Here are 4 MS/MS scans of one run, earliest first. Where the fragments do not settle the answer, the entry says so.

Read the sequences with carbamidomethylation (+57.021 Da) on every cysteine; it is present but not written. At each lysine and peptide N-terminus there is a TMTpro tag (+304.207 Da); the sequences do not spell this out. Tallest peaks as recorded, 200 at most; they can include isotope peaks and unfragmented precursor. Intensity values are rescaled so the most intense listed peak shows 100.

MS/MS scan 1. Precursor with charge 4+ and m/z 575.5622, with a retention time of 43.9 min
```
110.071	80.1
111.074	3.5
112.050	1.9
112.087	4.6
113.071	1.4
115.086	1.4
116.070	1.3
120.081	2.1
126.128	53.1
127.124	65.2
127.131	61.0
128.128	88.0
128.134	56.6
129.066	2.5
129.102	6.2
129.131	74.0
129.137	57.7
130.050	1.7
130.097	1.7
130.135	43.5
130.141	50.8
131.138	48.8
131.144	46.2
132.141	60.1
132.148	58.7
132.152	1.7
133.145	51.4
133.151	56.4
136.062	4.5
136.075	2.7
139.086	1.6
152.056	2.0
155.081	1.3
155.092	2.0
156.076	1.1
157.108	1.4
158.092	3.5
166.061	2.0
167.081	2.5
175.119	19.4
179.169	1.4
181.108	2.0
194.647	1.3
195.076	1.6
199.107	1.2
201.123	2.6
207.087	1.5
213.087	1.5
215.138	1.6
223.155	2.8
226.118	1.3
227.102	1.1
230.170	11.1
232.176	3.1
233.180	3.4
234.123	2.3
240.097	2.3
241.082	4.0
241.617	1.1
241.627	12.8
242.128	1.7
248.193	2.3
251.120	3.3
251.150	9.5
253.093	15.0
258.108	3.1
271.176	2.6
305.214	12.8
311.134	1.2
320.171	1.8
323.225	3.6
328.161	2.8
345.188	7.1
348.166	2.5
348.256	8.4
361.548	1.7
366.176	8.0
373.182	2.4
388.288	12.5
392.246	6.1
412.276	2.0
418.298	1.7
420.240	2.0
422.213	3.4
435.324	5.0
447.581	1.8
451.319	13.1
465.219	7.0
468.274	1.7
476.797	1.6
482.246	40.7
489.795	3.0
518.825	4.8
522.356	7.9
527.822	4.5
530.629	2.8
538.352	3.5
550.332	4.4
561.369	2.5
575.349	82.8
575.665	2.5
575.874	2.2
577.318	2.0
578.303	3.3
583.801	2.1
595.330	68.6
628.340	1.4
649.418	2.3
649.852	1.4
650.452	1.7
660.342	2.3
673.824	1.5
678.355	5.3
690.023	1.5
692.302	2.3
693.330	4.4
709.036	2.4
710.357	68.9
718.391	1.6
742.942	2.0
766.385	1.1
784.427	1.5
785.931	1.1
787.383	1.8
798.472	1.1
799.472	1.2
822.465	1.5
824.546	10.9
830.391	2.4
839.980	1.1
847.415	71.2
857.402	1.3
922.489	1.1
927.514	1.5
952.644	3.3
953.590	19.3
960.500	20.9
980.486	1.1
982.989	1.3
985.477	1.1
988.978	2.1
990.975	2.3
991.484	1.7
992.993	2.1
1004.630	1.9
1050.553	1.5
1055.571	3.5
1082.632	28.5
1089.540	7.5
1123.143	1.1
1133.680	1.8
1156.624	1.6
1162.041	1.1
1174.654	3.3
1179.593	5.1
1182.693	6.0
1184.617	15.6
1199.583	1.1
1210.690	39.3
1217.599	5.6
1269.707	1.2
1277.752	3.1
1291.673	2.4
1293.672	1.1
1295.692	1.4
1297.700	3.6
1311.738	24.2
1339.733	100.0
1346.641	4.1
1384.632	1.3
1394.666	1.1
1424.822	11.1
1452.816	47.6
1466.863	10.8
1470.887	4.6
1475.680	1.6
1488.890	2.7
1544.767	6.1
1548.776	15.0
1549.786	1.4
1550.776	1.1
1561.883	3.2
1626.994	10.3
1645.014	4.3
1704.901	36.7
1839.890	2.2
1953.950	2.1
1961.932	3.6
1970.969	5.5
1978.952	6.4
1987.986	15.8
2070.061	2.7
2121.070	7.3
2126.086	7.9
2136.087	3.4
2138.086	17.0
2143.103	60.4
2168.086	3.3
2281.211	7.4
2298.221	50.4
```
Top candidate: SKEEQELHDIHS[Dehydrated]TR
P(correct): 55%
Could also be: SKEEQELHDIHST[Dehydrated]R (35%)
Ion assignments under the best match:
* 1339.733 = b6+
* 128.128 = tag reporter
* 110.071 = Imm-H
* 129.131 = tag reporter
* 847.415 = y7+
* 710.357 = y6+
* 595.330 = y5+
* 127.124 = tag reporter
* 127.131 = tag reporter
* 132.141 = tag reporter
* 132.148 = tag reporter
* 129.137 = tag reporter
* 128.134 = tag reporter
* 133.151 = tag reporter
* 126.128 = tag reporter
* 133.145 = tag reporter
* 130.141 = tag reporter
* 131.138 = tag reporter
* 1452.816 = b7+
* 131.144 = tag reporter
* 130.135 = tag reporter
* 482.246 = y4+
* 1210.690 = b5+
* 1704.901 = b9+
* 1082.632 = b4+
* 1311.738 = a6+
* 960.500 = y8+
* 175.119 = y1+
* 953.590 = b3+
* 253.093 = internal HD
* 241.627 = y4++
* 305.214 = cleaved tag
* 1424.822 = a7+
* 824.546 = b2+
* 251.150 = internal LH
* 366.176 = internal LHD
* 1089.540 = y9+
* 345.188 = y3+
* 465.219 = y4-NH3+
* 392.246 = b1+
* 1182.693 = a5+
* 1217.599 = y10+
* 112.087 = Imm-R-NH3
* 693.330 = y6-NH3+
* 1346.641 = y11+
* 158.092 = y1-NH3+
* 111.074 = Imm-H 13C
* 578.303 = y5-NH3+
* 258.108 = internal EQ
* 328.161 = y3-NH3+
* 223.155 = internal LH-CO
* 530.629 = b8+++
* 830.391 = y7-NH3+
* 709.036 = b13+++
* 240.097 = internal EQ-H2O
* 577.318 = y5-H2O+
* 320.171 = internal IHS[Dehydrated]
* 242.128 = y4++ 13C
* 132.152 = tag reporter
* 718.391 = b7-NH3++
* 1475.680 = y12+
* 673.824 = y11++
* 207.087 = internal HS[Dehydrated]
* 157.108 = y1-H2O+
* 1199.583 = y10-H2O+

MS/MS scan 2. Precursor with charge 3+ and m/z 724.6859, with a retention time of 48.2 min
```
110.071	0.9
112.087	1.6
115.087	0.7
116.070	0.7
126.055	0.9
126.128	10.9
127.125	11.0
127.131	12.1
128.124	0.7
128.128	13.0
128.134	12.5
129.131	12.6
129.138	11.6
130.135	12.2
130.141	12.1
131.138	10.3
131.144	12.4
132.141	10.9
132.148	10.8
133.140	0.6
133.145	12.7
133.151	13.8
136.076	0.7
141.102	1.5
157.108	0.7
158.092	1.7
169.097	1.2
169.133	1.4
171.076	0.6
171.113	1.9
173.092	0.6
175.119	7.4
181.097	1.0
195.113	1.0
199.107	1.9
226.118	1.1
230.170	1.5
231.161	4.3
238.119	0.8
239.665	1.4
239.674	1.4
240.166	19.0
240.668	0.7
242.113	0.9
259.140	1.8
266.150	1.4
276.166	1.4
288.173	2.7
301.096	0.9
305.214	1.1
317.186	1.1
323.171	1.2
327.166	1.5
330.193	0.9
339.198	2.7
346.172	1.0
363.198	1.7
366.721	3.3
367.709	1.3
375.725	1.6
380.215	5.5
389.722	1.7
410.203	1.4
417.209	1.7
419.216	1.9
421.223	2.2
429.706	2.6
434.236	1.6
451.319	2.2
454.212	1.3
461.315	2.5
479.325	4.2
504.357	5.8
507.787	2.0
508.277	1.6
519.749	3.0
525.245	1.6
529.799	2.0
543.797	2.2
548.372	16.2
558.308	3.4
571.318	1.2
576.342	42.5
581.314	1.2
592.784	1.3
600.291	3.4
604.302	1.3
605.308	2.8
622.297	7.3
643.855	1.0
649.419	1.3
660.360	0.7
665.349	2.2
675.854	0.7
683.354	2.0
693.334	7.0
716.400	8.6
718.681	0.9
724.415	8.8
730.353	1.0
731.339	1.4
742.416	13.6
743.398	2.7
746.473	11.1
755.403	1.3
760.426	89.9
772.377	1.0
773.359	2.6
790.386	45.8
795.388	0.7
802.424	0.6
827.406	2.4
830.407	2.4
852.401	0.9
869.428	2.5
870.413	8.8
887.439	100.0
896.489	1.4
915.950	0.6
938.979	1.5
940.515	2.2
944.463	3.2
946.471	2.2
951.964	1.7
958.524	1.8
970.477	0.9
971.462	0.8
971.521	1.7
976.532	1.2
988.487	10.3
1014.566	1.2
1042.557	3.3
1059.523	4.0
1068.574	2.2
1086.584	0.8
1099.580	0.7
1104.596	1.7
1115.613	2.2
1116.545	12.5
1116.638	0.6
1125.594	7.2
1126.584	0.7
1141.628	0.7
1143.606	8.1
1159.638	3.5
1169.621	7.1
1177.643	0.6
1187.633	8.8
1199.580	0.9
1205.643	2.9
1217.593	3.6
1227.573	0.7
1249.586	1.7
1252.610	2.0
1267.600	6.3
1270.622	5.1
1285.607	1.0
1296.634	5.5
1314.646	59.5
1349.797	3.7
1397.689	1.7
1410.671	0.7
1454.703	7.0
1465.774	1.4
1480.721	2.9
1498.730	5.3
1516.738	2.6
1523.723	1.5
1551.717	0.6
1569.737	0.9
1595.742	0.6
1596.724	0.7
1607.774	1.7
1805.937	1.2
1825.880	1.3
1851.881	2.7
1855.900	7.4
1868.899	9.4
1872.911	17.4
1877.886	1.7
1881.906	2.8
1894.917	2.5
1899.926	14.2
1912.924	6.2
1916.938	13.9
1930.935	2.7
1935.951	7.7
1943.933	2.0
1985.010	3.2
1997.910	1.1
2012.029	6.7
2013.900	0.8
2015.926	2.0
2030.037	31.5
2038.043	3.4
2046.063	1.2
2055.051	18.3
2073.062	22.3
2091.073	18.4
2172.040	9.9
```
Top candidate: RN[Deamidated]T[Phospho]TPTGATPPAGMASTR
P(correct): 90%
Could also be: none in contention
Ion assignments:
* 887.439 = y9+
* 760.426 = b4-H3PO4+
* 1314.646 = y14+
* 790.386 = y8+
* 576.342 = b2+
* 133.151 = tag reporter
* 128.128 = tag reporter
* 133.145 = tag reporter
* 129.131 = tag reporter
* 128.134 = tag reporter
* 1116.545 = y12+
* 131.144 = tag reporter
* 130.135 = tag reporter
* 127.131 = tag reporter
* 130.141 = tag reporter
* 129.138 = tag reporter
* 127.125 = tag reporter
* 132.141 = tag reporter
* 126.128 = tag reporter
* 132.148 = tag reporter
* 131.138 = tag reporter
* 988.487 = y10+
* 2172.040 = precursor+
* 870.413 = y9-NH3+
* 1187.633 = b9-H3PO4+
* 175.119 = y1+
* 622.297 = y6+
* 693.334 = y7+
* 1267.600 = b9-H2O+
* 1296.634 = y14-H2O+
* 1498.730 = y16-H3PO4+
* 231.161 = b1++
* 1059.523 = y11+
* 1217.593 = y13+
* 600.291 = y13-H2O++
* 519.749 = b6-H2O++
* 773.359 = y8-NH3+
* 429.706 = b4++
* 869.428 = y9-H2O+
* 461.315 = b1+
* 543.797 = b8-H3PO4++
* 199.107 = internal TP
* 171.113 = internal TP-CO
* 259.140 = y2-NH3+
* 958.524 = b6-H3PO4+
* 158.092 = y1-NH3+
* 363.198 = y3+
* 1397.689 = y15-H2O+
* 1607.774 = b13+
* 417.209 = y4-NH3+
* 508.277 = b7-H3PO4++
* 434.236 = y4+
* 525.245 = internal PPAGMA
* 112.087 = Imm-R-NH3
* 141.102 = internal PA-CO
* 327.166 = internal PTGA
* 266.150 = internal PPA
* 276.166 = y2+
* 755.403 = b13-H3PO4++
* 454.212 = internal PPAGM
* 592.784 = b8++
* 169.097 = internal PA
* 323.171 = internal PPAG
* 305.214 = cleaved tag
* 226.118 = internal PAG
* 195.113 = internal PP
* 346.172 = y3-NH3+
* 772.377 = y8-H2O+
* 181.097 = internal TP-H2O
* 1285.607 = b9+
* 718.681 = precursor-H2O+++
* 1199.580 = y13-H2O+
* 970.477 = y10-H2O+
* 330.193 = b3-H3PO4++
* 1086.584 = b8-H3PO4+
* 971.462 = y10-NH3+
* 157.108 = y1-H2O+
* 795.388 = b13-H2O++
* 128.124 = tag reporter
* 173.092 = internal AT
* 133.140 = tag reporter

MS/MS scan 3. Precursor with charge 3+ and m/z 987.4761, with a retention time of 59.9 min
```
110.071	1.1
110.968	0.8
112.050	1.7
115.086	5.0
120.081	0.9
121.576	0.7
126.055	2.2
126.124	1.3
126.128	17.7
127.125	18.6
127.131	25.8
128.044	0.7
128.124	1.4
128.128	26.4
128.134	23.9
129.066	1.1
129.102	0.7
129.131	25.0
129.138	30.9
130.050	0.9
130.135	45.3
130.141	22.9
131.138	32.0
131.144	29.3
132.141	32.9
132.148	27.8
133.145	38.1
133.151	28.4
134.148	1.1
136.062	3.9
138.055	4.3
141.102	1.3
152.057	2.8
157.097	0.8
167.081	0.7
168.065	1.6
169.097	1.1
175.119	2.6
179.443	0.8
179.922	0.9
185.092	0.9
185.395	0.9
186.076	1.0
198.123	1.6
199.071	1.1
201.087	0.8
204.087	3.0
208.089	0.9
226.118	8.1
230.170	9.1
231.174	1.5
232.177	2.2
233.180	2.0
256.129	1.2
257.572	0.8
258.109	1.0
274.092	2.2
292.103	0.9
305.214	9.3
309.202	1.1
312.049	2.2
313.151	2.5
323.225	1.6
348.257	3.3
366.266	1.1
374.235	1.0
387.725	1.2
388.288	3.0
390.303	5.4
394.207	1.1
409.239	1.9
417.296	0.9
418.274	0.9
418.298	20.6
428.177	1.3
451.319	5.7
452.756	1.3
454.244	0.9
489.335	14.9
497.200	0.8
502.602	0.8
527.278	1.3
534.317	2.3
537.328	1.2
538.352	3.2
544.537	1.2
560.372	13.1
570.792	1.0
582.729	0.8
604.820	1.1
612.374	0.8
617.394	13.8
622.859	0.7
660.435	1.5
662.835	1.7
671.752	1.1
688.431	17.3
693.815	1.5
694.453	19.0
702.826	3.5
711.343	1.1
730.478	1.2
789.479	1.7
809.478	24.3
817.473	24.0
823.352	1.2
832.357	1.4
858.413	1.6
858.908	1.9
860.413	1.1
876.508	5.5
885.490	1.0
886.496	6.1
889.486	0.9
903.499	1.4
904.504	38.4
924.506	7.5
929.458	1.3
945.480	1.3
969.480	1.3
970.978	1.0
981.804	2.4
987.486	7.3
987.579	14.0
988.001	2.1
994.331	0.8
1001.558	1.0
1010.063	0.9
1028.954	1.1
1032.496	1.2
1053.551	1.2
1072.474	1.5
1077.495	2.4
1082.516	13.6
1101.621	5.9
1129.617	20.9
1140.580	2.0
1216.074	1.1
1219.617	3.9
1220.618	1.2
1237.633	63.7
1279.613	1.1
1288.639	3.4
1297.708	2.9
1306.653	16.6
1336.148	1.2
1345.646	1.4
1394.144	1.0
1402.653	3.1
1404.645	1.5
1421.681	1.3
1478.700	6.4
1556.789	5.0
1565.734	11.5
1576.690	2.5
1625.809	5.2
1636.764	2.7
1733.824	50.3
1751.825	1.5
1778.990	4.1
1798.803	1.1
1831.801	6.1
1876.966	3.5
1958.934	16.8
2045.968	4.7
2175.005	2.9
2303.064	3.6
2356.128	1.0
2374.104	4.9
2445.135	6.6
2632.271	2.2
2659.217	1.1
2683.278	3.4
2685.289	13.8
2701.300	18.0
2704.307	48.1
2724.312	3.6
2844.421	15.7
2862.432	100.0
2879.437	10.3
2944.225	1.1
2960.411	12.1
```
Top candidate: LAAGAESPQPASGN[Deamidated]S[Phospho]PSEDDRSK
P(correct): 90%
Could also be: none in contention
Ion assignments:
* 1237.633 = y8+
* 1733.824 = y14-H3PO4+
* 130.135 = tag reporter
* 904.504 = b7+
* 133.145 = tag reporter
* 132.141 = tag reporter
* 131.138 = tag reporter
* 129.138 = tag reporter
* 131.144 = tag reporter
* 133.151 = tag reporter
* 132.148 = tag reporter
* 128.128 = tag reporter
* 127.131 = tag reporter
* 129.131 = tag reporter
* 809.478 = y4+
* 817.473 = b6+
* 128.134 = tag reporter
* 130.141 = tag reporter
* 1129.617 = b9+
* 418.298 = b1+
* 694.453 = y3+
* 127.125 = tag reporter
* 126.128 = tag reporter
* 688.431 = b5+
* 1958.934 = y16-H3PO4+
* 1306.653 = y9-H3PO4+
* 489.335 = b2+
* 617.394 = b4+
* 560.372 = b3+
* 2960.411 = precursor+
* 1565.734 = y12-H3PO4+
* 305.214 = cleaved tag
* 226.118 = internal PQ
* 924.506 = y5+
* 2445.135 = y22-H3PO4+
* 1478.700 = y11-H3PO4+
* 1831.801 = y14+
* 886.496 = b7-H2O+
* 1101.621 = a9+
* 451.319 = y1+
* 876.508 = a7+
* 390.303 = a1+
* 1625.809 = b15-H3PO4+
* 1556.789 = b14+
* 2374.104 = y21-H3PO4+
* 2045.968 = y17-H3PO4+
* 1219.617 = y8-H2O+
* 2303.064 = y20-H3PO4+
* 702.826 = y9++
* 538.352 = y2+
* 1297.708 = b11+
* 2175.005 = y18-H3PO4+
* 1636.764 = y13-H3PO4+
* 1576.690 = y11+
* 313.151 = internal SPQ
* 981.804 = precursor-NH3+++
* 1140.580 = y7+
* 789.479 = a6+
* 198.123 = internal PQ-CO
* 1072.474 = y17++
* 660.435 = a5+
* 693.815 = y9-H2O++
* 832.357 = y12++
* 128.124 = tag reporter
* 527.278 = y6++
* 126.124 = tag reporter
* 141.102 = internal PA-CO
* 428.177 = internal PASGN[Deamidated]
* 1421.681 = y10-H3PO4+
* 1053.551 = y6+
* 256.129 = internal PAS
* 823.352 = y12-H2O++
* 1220.618 = y8-H2O+ 13C
* 394.207 = internal PQPA
* 169.097 = internal PA
* 129.066 = internal AG
* 1028.954 = y16++
* 711.343 = y10-H3PO4++
* 134.148 = tag reporter
* 1001.558 = b8+
* 570.792 = y7++
* 258.109 = internal GAE
* 185.092 = internal SP
* 454.244 = y5-NH3++
* 157.097 = internal SP-CO
* 201.087 = internal AE
* 167.081 = internal SP-H2O

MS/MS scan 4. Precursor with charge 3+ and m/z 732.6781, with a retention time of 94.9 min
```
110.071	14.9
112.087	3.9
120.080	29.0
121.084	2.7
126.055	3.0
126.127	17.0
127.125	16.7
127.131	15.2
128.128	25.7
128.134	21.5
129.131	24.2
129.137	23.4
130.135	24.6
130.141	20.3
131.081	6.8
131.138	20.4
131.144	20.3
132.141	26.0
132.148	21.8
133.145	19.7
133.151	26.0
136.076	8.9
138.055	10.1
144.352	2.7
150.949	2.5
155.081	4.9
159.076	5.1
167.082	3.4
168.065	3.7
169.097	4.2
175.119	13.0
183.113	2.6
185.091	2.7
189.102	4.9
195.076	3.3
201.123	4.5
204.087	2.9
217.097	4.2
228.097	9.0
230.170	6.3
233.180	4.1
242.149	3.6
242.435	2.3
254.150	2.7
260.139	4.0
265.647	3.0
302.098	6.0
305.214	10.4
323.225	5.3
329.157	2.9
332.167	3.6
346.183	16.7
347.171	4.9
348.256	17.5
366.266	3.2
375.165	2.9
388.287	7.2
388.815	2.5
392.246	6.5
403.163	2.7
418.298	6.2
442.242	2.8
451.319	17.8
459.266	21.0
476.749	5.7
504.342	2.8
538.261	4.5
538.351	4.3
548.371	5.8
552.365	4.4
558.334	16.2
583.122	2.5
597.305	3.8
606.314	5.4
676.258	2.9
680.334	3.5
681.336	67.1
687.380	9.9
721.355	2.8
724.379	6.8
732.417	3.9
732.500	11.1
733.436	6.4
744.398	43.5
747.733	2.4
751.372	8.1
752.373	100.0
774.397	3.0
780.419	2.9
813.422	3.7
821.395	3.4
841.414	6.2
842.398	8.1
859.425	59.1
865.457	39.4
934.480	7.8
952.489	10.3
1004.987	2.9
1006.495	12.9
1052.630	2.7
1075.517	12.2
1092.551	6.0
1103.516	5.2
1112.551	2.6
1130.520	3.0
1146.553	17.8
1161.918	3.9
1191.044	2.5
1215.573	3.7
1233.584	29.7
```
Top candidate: SSSDALS[Phospho]ASFN[Deamidated]GEVLGNR
P(correct): 90%
Could also be: none in contention
Ion assignments:
* 752.373 = b5+
* 681.336 = b4+
* 859.425 = y8+
* 744.398 = y7+
* 865.457 = b6+
* 1233.584 = y12-H3PO4+
* 120.080 = Imm-F
* 132.141 = tag reporter
* 133.151 = tag reporter
* 128.128 = tag reporter
* 130.135 = tag reporter
* 129.131 = tag reporter
* 129.137 = tag reporter
* 132.148 = tag reporter
* 128.134 = tag reporter
* 459.266 = y4+
* 131.138 = tag reporter
* 131.144 = tag reporter
* 130.141 = tag reporter
* 133.145 = tag reporter
* 1146.553 = y11-H2O+
* 126.127 = tag reporter
* 127.125 = tag reporter
* 346.183 = y3+
* 558.334 = y5+
* 127.131 = tag reporter
* 175.119 = y1+
* 1006.495 = y9+
* 1075.517 = y10-H2O+
* 305.214 = cleaved tag
* 687.380 = y6+
* 842.398 = y8-NH3+
* 934.480 = b7-H3PO4+
* 131.081 = internal AS-CO
* 724.379 = a5+
* 392.246 = b1+
* 841.414 = y8-H2O+
* 302.098 = internal N[Deamidated]GE
* 1092.551 = b9-H3PO4+
* 159.076 = internal AS
* 538.261 = y10-H2O++
* 112.087 = Imm-R-NH3
* 329.157 = y3-NH3+
* 442.242 = y4-NH3+
* 121.084 = Imm-F 13C

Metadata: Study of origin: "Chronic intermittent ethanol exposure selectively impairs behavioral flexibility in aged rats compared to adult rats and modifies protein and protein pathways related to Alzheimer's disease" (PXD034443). Derived from Rattus norvegicus. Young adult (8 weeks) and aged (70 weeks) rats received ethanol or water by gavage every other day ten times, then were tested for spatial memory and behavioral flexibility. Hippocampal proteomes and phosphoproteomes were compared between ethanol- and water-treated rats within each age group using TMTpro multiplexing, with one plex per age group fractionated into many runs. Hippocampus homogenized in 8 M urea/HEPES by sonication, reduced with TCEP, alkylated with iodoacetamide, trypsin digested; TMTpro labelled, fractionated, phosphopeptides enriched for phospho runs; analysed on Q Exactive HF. Sample details: material: hippocampus; time: aged (70 weeks old at start); extract: phosphopeptide enrichment; tmt mix: ethanol gavage and water gavage rats; fraction: 4. Peptides were generated by digestion with trypsin. The measurements were made on Q Exactive HF.